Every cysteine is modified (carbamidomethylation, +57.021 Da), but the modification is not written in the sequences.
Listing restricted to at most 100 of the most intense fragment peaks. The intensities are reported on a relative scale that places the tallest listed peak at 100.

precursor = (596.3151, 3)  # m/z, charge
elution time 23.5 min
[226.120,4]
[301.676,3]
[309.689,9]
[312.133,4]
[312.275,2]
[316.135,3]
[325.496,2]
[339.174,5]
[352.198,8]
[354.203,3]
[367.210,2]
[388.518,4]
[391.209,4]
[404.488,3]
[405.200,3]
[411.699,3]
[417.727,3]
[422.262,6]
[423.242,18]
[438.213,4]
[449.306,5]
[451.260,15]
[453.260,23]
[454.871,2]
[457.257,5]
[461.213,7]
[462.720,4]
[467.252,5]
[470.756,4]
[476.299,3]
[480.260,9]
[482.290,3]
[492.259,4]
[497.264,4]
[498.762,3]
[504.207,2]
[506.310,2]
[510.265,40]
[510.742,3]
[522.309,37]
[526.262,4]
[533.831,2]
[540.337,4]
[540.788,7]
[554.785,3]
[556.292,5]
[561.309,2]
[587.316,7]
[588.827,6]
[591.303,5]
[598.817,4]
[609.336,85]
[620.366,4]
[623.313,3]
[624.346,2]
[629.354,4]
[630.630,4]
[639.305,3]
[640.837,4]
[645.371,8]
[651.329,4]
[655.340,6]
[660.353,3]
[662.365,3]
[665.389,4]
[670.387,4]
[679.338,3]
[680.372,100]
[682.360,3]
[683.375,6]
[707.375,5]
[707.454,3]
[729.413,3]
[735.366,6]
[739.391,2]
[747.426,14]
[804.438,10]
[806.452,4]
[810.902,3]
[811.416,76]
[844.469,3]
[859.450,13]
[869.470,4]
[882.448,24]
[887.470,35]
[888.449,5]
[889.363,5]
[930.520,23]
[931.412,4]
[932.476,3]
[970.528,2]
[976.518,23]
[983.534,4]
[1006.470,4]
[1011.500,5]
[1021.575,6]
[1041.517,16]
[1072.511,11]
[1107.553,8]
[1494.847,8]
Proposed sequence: TLHVAPQGTAMAVSTFR
Estimated confidence: 99%
Molecular formula: C78H127N23O23S
Intensity explained: 57%
Bonds covered: 11 of 16
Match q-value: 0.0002
Protein: Complement component C8 gamma chain (C8G, P07360)
Organism: Homo sapiens
Precursor neutral mass: 1785.923 Da
Peptide ends: one end was not made by the enzyme
Peak identities: 423.242 [y(3)], 510.265 [y(4)], 609.336 [y(5)], 680.372 [y(6)], 811.416 [y(7)], 882.448 [y(8)], 492.259 [y(9)++], 352.198 [b(3)], 451.260 [b(4)], 522.309 [b(5)], 747.426 [b(7)], 804.438 [b(8)], 976.518 [b(10)], 1107.553 [b(11)], 662.365 [y(6)-H2O], 729.413 [b(7)-H2O], 887.470 [b(9)-H2O], 888.449 [b(9)-NH3], 480.260 [b(10)-NH3++], 226.120 [PQ internal]

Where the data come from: The sample was taken from Homo sapiens. The proteins were cleaved with trypsin. Run on maXis.